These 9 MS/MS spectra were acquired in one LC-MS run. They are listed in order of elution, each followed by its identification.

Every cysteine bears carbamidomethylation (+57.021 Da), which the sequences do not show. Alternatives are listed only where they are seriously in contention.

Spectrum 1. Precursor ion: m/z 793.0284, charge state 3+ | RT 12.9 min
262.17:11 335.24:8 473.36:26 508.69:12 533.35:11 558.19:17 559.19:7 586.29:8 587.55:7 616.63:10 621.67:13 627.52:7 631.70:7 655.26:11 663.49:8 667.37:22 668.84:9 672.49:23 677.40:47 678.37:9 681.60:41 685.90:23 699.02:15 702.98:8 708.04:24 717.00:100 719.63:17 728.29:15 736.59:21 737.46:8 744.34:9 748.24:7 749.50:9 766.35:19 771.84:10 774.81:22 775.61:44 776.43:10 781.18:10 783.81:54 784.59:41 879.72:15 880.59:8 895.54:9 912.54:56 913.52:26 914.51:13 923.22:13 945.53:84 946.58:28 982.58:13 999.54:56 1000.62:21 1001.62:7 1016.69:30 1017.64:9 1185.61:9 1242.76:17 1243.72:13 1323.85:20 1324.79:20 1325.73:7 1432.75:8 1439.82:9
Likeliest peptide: SGGGSGREEASTEGVAPEVSPSSDK - 90%
Chemical formula: C94H153N29O43
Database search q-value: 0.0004
Residues whose order the peaks leave open: S1-E9, A10-G14, P17-E18, P21-S23, D24-K25
Fragment matches:
262.17 11 y2
335.24 8 n/a
473.36 26 y9(2+)
508.69 12 n/a
533.35 11 y5
558.19 17 n/a
559.19 7 n/a
586.29 8 n/a
587.55 7 n/a
616.63 10 n/a
621.67 13 n/a
627.52 7 n/a
631.70 7 b14(2+)
655.26 11 n/a
663.49 8 n/a
667.37 22 n/a
668.84 9 n/a
672.49 23 n/a
677.40 47 n/a
678.37 9 n/a
681.60 41 b15(2+)
685.90 23 n/a
699.02 15 n/a
702.98 8 n/a
708.04 24 b16-H2O(2+)
717.00 100 b16(2+)
719.63 17 y7
728.29 15 n/a
736.59 21 y15-H2O(2+)
737.46 8 n/a
744.34 9 n/a
748.24 7 n/a
749.50 9 n/a
766.35 19 n/a
771.84 10 n/a
774.81 22 n/a
775.61 44 n/a
776.43 10 n/a
781.18 10 y16(2+)
783.81 54 n/a
784.59 41 n/a
879.72 15 b19(2+)
880.59 8 n/a
895.54 9 n/a
912.54 56 n/a
913.52 26 n/a
914.51 13 n/a
923.22 13 b20(2+)
945.53 84 y9
946.58 28 y9+i
982.58 13 n/a
999.54 56 y10-NH3
1000.62 21 y10-NH3+i
1001.62 7 n/a
1016.69 30 y10 or y20(2+)
1017.64 9 n/a
1185.61 9 n/a
1242.76 17 n/a
1243.72 13 n/a
1323.85 20 n/a
1324.79 20 n/a
1325.73 7 n/a
1432.75 8 b16
1439.82 9 n/a

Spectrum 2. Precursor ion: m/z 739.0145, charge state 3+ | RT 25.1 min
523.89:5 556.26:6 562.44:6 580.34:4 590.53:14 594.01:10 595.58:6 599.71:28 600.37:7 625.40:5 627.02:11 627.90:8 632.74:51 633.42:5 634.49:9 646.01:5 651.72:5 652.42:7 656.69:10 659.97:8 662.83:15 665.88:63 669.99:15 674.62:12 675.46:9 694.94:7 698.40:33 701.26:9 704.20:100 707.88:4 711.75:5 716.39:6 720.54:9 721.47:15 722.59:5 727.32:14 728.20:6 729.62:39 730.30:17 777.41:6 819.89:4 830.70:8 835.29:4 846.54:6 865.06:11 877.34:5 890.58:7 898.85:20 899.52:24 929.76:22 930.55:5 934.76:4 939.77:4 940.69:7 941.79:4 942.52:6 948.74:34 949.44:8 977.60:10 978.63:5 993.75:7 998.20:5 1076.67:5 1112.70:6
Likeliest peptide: NDKEEVMVSAGIDRDHVVDS - 99%
Chemical formula: C90H147N27O36S
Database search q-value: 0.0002
Residues whose order the peaks leave open: E5-I12, D13-D15
Fragment matches:
523.89 5 n/a
556.26 6 y5
562.44 6 n/a
580.34 4 n/a
590.53 14 n/a
594.01 10 n/a
595.58 6 n/a
599.71 28 n/a
600.37 7 n/a
625.40 5 n/a
627.02 11 n/a
627.90 8 n/a
632.74 51 b17(3+)
633.42 5 n/a
634.49 9 n/a
646.01 5 n/a
651.72 5 n/a
652.42 7 n/a
656.69 10 n/a
659.97 8 n/a
662.83 15 y18(3+)
665.88 63 b18(3+)
669.99 15 n/a
674.62 12 n/a
675.46 9 n/a
694.94 7 n/a
698.40 33 n/a
701.26 9 y19(3+)
704.20 100 b19(3+)
707.88 4 n/a
711.75 5 n/a
716.39 6 n/a
720.54 9 n/a
721.47 15 n/a
722.59 5 n/a
727.32 14 n/a
728.20 6 n/a
729.62 39 n/a
730.30 17 n/a
777.41 6 n/a
819.89 4 n/a
830.70 8 b15(2+)
835.29 4 n/a
846.54 6 n/a
865.06 11 y16(2+)
877.34 5 n/a
890.58 7 n/a
898.85 20 b16(2+)
899.52 24 n/a
929.76 22 y17(2+)
930.55 5 n/a
934.76 4 n/a
939.77 4 n/a
940.69 7 n/a
941.79 4 n/a
942.52 6 y8
948.74 34 b17(2+)
949.44 8 n/a
977.60 10 n/a
978.63 5 n/a
993.75 7 n/a
998.20 5 n/a
1076.67 5 n/a
1112.70 6 n/a

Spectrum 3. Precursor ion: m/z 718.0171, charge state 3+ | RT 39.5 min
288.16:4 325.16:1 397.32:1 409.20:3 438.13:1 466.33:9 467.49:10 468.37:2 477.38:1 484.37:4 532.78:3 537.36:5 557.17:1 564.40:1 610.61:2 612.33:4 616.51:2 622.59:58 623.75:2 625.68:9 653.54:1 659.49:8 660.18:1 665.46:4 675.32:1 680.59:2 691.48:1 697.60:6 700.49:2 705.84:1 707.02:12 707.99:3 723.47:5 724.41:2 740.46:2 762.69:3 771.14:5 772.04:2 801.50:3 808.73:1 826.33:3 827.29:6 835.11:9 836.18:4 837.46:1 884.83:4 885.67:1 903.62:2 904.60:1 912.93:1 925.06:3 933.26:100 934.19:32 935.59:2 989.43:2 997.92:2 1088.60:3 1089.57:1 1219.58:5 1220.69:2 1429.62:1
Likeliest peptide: TGEPVQQYGQMPIWAGPHR - 99%
Chemical formula: C96H142N28O27S
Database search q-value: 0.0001
Residues whose order the peaks leave open: T1-G2, G9-Q10, P12-I13, P17-R19
Fragment matches:
288.16 4 b3
325.16 1 n/a
397.32 1 n/a
409.20 3 y3
438.13 1 n/a
466.33 9 y4
467.49 10 y8(2+)
468.37 2 n/a
477.38 1 n/a
484.37 4 b5
532.78 3 y9(2+)
537.36 5 y5
557.17 1 n/a
564.40 1 n/a
610.61 2 b11(2+)
612.33 4 b6
616.51 2 n/a
622.59 58 y16(3+)
623.75 2 n/a
625.68 9 y11(2+)
653.54 1 n/a
659.49 8 n/a
660.18 1 n/a
665.46 4 y17(3+)
675.32 1 n/a
680.59 2 n/a
691.48 1 n/a
697.60 6 n/a
700.49 2 n/a
705.84 1 n/a
707.02 12 y12(2+)
707.99 3 n/a
723.47 5 y6
724.41 2 y6+i
740.46 2 n/a
762.69 3 n/a
771.14 5 y13(2+)
772.04 2 n/a
801.50 3 n/a
808.73 1 n/a
826.33 3 n/a
827.29 6 n/a
835.11 9 y14(2+) or b15-H2O(2+)
836.18 4 n/a
837.46 1 n/a
884.83 4 y15(2+)
885.67 1 n/a
903.62 2 b8
904.60 1 b8+i
912.93 1 n/a
925.06 3 n/a
933.26 100 y16(2+)
934.19 32 n/a
935.59 2 n/a
989.43 2 n/a
997.92 2 n/a
1088.60 3 b10
1089.57 1 b10+i
1219.58 5 b11
1220.69 2 b11+i
1429.62 1 n/a

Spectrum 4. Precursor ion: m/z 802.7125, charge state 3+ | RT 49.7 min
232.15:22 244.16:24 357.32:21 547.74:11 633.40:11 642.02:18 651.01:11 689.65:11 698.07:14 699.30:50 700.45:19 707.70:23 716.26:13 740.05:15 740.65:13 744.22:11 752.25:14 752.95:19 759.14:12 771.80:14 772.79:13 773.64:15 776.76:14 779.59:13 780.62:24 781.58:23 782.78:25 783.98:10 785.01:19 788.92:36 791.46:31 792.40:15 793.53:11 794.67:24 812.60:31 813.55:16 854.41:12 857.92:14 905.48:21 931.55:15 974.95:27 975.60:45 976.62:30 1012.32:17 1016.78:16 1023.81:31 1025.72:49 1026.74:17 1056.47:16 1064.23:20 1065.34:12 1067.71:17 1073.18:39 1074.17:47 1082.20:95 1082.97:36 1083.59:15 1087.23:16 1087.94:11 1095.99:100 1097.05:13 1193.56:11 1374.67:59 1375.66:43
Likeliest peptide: SEGSTDNGHQVTSMYLNDLLPK - 90%
Chemical formula: C101H160N28O38S
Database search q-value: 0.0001
Residues whose order the peaks leave open: S1-E2, G3-S4, T5-T12, N17-L19, P21-K22
Fragment matches:
232.15 22 n/a
244.16 24 y2
357.32 21 y3
547.74 11 b11-H2O(2+) or y14-H2O(3+)
633.40 11 n/a
642.02 18 b13-H2O(2+)
651.01 11 b13(2+)
689.65 11 n/a
698.07 14 n/a
699.30 50 y6
700.45 19 y6+i
707.70 23 n/a
716.26 13 b14(2+)
740.05 15 n/a
740.65 13 n/a
744.22 11 n/a
752.25 14 n/a
752.95 19 n/a
759.14 12 n/a
771.80 14 n/a
772.79 13 n/a
773.64 15 n/a
776.76 14 n/a
779.59 13 n/a
780.62 24 n/a
781.58 23 n/a
782.78 25 n/a
783.98 10 n/a
785.01 19 n/a
788.92 36 b15-H2O(2+)
791.46 31 n/a
792.40 15 n/a
793.53 11 n/a
794.67 24 n/a
812.60 31 y7
813.55 16 y7+i
854.41 12 b16(2+)
857.92 14 n/a
905.48 21 n/a
931.55 15 n/a
974.95 27 n/a
975.60 45 y8
976.62 30 y8+i
1012.32 17 n/a
1016.78 16 n/a
1023.81 31 y18(2+)
1025.72 49 b19(2+)
1026.74 17 n/a
1056.47 16 n/a
1064.23 20 n/a
1065.34 12 n/a
1067.71 17 n/a
1073.18 39 b20-H2O(2+)
1074.17 47 n/a
1082.20 95 b20(2+)
1082.97 36 n/a
1083.59 15 n/a
1087.23 16 n/a
1087.94 11 n/a
1095.99 100 y20(2+)
1097.05 13 n/a
1193.56 11 y10
1374.67 59 n/a
1375.66 43 n/a

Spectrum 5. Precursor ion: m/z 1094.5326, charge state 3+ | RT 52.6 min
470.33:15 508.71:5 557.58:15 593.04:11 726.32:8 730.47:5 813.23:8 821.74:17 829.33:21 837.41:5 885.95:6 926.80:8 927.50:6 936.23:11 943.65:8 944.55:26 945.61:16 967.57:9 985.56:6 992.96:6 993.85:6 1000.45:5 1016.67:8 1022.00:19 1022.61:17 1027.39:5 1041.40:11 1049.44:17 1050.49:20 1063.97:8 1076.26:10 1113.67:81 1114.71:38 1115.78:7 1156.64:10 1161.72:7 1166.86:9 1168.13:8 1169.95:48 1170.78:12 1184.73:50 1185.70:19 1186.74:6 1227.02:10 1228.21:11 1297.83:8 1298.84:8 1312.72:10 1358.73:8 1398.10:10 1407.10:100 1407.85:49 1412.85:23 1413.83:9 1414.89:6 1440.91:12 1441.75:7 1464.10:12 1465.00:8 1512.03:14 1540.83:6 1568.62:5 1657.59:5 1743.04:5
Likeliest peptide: FAHNPYVDPDGVEVTEVDIAPFNTHEQIK - 99%
Chemical formula: C148H217N37O48
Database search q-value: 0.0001
Residues whose order the peaks leave open: F1-A2, P5-Y6, P9-D10, G11-V12, F22-I28
Fragment matches:
470.33 15 b4
508.71 5 n/a
557.58 15 y9(2+)
593.04 11 y10(2+)
726.32 8 n/a
730.47 5 b6
813.23 8 n/a
821.74 17 b15(2+)
829.33 21 n/a
837.41 5 n/a
885.95 6 b16(2+)
926.80 8 n/a
927.50 6 b8-NH3
936.23 11 n/a
943.65 8 n/a
944.55 26 b8
945.61 16 b8+i
967.57 9 n/a
985.56 6 y17(2+)
992.96 6 b18(2+)
993.85 6 n/a
1000.45 5 n/a
1016.67 8 y8
1022.00 19 y27(3+)
1022.61 17 n/a
1027.39 5 n/a
1041.40 11 n/a
1049.44 17 b19(2+)
1050.49 20 n/a
1063.97 8 y19(2+)
1076.26 10 b20-H2O(2+)
1113.67 81 y9
1114.71 38 y9+i
1115.78 7 n/a
1156.64 10 b10
1161.72 7 n/a
1166.86 9 n/a
1168.13 8 n/a
1169.95 48 y21(2+)
1170.78 12 n/a
1184.73 50 y10
1185.70 19 y10+i
1186.74 6 n/a
1227.02 10 y22(2+)
1228.21 11 n/a
1297.83 8 y11
1298.84 8 n/a
1312.72 10 b12
1358.73 8 n/a
1398.10 10 n/a
1407.10 100 y25(2+)
1407.85 49 n/a
1412.85 23 y12
1413.83 9 y12+i
1414.89 6 n/a
1440.91 12 n/a
1441.75 7 b13
1464.10 12 y26(2+)
1465.00 8 n/a
1512.03 14 b27(2+) or y13
1540.83 6 b14
1568.62 5 b28(2+)
1657.59 5 n/a
1743.04 5 n/a

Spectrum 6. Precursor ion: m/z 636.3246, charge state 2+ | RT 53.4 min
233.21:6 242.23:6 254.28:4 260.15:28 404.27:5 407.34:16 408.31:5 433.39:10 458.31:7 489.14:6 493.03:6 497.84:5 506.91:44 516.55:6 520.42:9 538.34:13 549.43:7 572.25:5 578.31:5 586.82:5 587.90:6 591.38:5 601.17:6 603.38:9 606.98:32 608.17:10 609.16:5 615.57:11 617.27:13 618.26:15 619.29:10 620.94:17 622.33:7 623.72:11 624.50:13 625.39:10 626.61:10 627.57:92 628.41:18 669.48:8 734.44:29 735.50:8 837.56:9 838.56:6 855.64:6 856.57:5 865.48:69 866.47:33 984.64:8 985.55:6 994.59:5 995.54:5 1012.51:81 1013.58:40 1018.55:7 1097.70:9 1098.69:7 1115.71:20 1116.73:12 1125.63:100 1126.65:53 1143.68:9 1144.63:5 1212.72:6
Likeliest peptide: RPYWMMFLK - 99%
Chemical formula: C62H90N14O11S2
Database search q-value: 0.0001
Residues whose order the peaks leave open: none
Fragment matches:
233.21 6 n/a
242.23 6 y2-H2O
254.28 4 b2
260.15 28 y2
404.27 5 n/a
407.34 16 y3
408.31 5 y3+i
433.39 10 b6(2+)
458.31 7 n/a
489.14 6 n/a
493.03 6 n/a
497.84 5 n/a
506.91 44 b7(2+)
516.55 6 n/a
520.42 9 y4-H2O
538.34 13 y4
549.43 7 n/a
572.25 5 n/a
578.31 5 n/a
586.82 5 n/a
587.90 6 n/a
591.38 5 n/a
601.17 6 n/a
603.38 9 b4
606.98 32 n/a
608.17 10 n/a
609.16 5 n/a
615.57 11 n/a
617.27 13 n/a
618.26 15 n/a
619.29 10 n/a
620.94 17 n/a
622.33 7 n/a
623.72 11 n/a
624.50 13 n/a
625.39 10 n/a
626.61 10 n/a
627.57 92 p-H2O(2+)
628.41 18 n/a
669.48 8 y5
734.44 29 b5
735.50 8 b5+i
837.56 9 n/a
838.56 6 n/a
855.64 6 y6
856.57 5 n/a
865.48 69 b6
866.47 33 b6+i
984.64 8 n/a
985.55 6 n/a
994.59 5 b7-H2O
995.54 5 b7-NH3
1012.51 81 b7
1013.58 40 b7+i
1018.55 7 y7
1097.70 9 n/a
1098.69 7 n/a
1115.71 20 y8
1116.73 12 y8+i
1125.63 100 b8
1126.65 53 b8+i
1143.68 9 n/a
1144.63 5 n/a
1212.72 6 n/a

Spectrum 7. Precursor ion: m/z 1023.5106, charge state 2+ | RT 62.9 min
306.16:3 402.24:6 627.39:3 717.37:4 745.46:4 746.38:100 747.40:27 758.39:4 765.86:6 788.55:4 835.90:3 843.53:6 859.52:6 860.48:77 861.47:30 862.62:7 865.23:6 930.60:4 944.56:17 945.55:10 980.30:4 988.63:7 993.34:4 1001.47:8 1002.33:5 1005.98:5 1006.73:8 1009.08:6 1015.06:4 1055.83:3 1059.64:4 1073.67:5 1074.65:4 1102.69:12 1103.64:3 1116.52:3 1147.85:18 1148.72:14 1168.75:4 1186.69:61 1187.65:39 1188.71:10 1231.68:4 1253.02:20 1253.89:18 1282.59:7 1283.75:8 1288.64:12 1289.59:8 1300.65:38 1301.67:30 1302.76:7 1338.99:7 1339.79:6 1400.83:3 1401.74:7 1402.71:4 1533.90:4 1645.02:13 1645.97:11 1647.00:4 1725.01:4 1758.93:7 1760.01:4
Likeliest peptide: MRNPFVDLETGTSLYFR - 99%
Chemical formula: C92H140N24O27S
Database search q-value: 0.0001
Residues whose order the peaks leave open: M1-R2, P4-F5, T10-Y15, F16-R17
Fragment matches:
306.16 3 n/a
402.24 6 b3
627.39 3 n/a
717.37 4 a6
745.46 4 b6
746.38 100 n/a
747.40 27 n/a
758.39 4 n/a
765.86 6 n/a
788.55 4 n/a
835.90 3 n/a
843.53 6 n/a
859.52 6 n/a
860.48 77 b7
861.47 30 b7+i
862.62 7 n/a
865.23 6 n/a
930.60 4 n/a
944.56 17 y8
945.55 10 y8+i
980.30 4 n/a
988.63 7 n/a
993.34 4 n/a
1001.47 8 n/a
1002.33 5 n/a
1005.98 5 n/a
1006.73 8 n/a
1009.08 6 n/a
1015.06 4 n/a
1055.83 3 n/a
1059.64 4 n/a
1073.67 5 y9
1074.65 4 n/a
1102.69 12 b9
1103.64 3 b9+i
1116.52 3 n/a
1147.85 18 n/a
1148.72 14 n/a
1168.75 4 y10-H2O
1186.69 61 y10
1187.65 39 y10+i
1188.71 10 n/a
1231.68 4 n/a
1253.02 20 n/a
1253.89 18 n/a
1282.59 7 n/a
1283.75 8 y11-H2O
1288.64 12 n/a
1289.59 8 n/a
1300.65 38 n/a
1301.67 30 y11
1302.76 7 y11+i
1338.99 7 n/a
1339.79 6 n/a
1400.83 3 y12
1401.74 7 n/a
1402.71 4 n/a
1533.90 4 a14
1645.02 13 y14
1645.97 11 y14+i
1647.00 4 n/a
1725.01 4 b15
1758.93 7 y15
1760.01 4 y15+i

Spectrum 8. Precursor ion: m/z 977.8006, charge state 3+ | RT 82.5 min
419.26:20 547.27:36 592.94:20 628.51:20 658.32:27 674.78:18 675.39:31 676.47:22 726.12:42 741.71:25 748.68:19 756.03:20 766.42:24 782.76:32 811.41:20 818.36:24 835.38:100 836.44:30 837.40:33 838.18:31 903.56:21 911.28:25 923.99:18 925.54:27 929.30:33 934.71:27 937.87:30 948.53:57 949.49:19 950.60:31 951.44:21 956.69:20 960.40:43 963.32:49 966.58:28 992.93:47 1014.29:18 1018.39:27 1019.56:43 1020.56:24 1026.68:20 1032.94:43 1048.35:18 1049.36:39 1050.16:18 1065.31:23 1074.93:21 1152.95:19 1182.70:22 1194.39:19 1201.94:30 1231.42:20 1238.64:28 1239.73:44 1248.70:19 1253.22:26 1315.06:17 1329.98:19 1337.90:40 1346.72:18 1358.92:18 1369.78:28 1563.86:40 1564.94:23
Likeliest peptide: YYTGPTTPLEDVLLGEYALCQQDER - 90%
Chemical formula: C129H195N31O45S
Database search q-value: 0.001
Residues whose order the peaks leave open: Y1-T7, P8-D11, V12-L13, G15-E16, D23-R25
Fragment matches:
419.26 20 y3
547.27 36 y4
592.94 20 n/a
628.51 20 n/a
658.32 27 y5-NH3
674.78 18 n/a
675.39 31 y5
676.47 22 n/a
726.12 42 b13(2+)
741.71 25 y12(2+)
748.68 19 n/a
756.03 20 n/a
766.42 24 b7-H2O
782.76 32 b14(2+)
811.41 20 n/a
818.36 24 y6-NH3
835.38 100 y6
836.44 30 y6+i
837.40 33 n/a
838.18 31 n/a
903.56 21 n/a
911.28 25 n/a
923.99 18 n/a
925.54 27 n/a
929.30 33 n/a
934.71 27 n/a
937.87 30 n/a
948.53 57 y7
949.49 19 y7+i
950.60 31 n/a
951.44 21 n/a
956.69 20 n/a
960.40 43 n/a
963.32 49 n/a
966.58 28 a9
992.93 47 b18(2+)
1014.29 18 n/a
1018.39 27 n/a
1019.56 43 y8
1020.56 24 y8+i
1026.68 20 n/a
1032.94 43 n/a
1048.35 18 n/a
1049.36 39 b19(2+)
1050.16 18 n/a
1065.31 23 n/a
1074.93 21 y18(2+)
1152.95 19 n/a
1182.70 22 y9
1194.39 19 n/a
1201.94 30 n/a
1231.42 20 n/a
1238.64 28 b11
1239.73 44 n/a
1248.70 19 n/a
1253.22 26 n/a
1315.06 17 n/a
1329.98 19 n/a
1337.90 40 n/a
1346.72 18 n/a
1358.92 18 n/a
1369.78 28 n/a
1563.86 40 b14
1564.94 23 b14+i

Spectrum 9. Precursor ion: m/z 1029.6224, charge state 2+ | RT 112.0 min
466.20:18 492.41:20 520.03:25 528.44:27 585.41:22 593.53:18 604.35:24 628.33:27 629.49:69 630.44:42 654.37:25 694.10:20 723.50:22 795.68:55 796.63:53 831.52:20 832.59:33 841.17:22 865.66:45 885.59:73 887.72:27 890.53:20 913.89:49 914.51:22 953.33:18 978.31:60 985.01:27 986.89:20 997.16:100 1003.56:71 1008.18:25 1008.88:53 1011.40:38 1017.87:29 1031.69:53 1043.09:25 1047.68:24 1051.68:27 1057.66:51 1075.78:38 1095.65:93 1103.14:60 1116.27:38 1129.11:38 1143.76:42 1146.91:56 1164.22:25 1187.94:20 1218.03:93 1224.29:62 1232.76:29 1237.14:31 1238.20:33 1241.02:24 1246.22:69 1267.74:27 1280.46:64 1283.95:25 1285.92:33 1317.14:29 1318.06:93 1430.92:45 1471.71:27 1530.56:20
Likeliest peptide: VPPTALLVELLVALTPQAGR - 85%
Chemical formula: C95H164N24O26
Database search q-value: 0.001
Residues whose order the peaks leave open: V1-T4, L6-V8, E9-L11, V12-A13, P16-R20
Fragment matches:
466.20 18 b5
492.41 20 n/a
520.03 25 n/a
528.44 27 y5
585.41 22 n/a
593.53 18 n/a
604.35 24 n/a
628.33 27 n/a
629.49 69 y6
630.44 42 n/a
654.37 25 n/a
694.10 20 n/a
723.50 22 n/a
795.68 55 n/a
796.63 53 n/a
831.52 20 n/a
832.59 33 y16(2+)
841.17 22 n/a
865.66 45 n/a
885.59 73 n/a
887.72 27 n/a
890.53 20 n/a
913.89 49 n/a
914.51 22 n/a
953.33 18 n/a
978.31 60 n/a
985.01 27 n/a
986.89 20 n/a
997.16 100 n/a
1003.56 71 n/a
1008.18 25 n/a
1008.88 53 n/a
1011.40 38 n/a
1017.87 29 n/a
1031.69 53 n/a
1043.09 25 n/a
1047.68 24 n/a
1051.68 27 n/a
1057.66 51 n/a
1075.78 38 n/a
1095.65 93 n/a
1103.14 60 n/a
1116.27 38 n/a
1129.11 38 n/a
1143.76 42 n/a
1146.91 56 b11
1164.22 25 n/a
1187.94 20 n/a
1218.03 93 n/a
1224.29 62 n/a
1232.76 29 n/a
1237.14 31 n/a
1238.20 33 n/a
1241.02 24 n/a
1246.22 69 n/a
1267.74 27 y12
1280.46 64 n/a
1283.95 25 n/a
1285.92 33 n/a
1317.14 29 b13
1318.06 93 n/a
1430.92 45 n/a
1471.71 27 n/a
1530.56 20 n/a

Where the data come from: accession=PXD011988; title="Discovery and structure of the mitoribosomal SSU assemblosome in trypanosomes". Sample origin: Trypanosoma brucei brucei TREU927. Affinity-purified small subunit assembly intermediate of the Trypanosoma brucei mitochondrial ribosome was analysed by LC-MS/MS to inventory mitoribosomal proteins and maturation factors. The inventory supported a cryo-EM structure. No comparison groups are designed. Conditions of this sample: strain: TREU927; material: affinity-purified mitoribosomal small subunit assembly intermediate. Proteins were subjected to digestion with trypsin. Spectra from LTQ Orbitrap Elite. Fragments were measured at unit resolution, so match them within 0.5 m/z.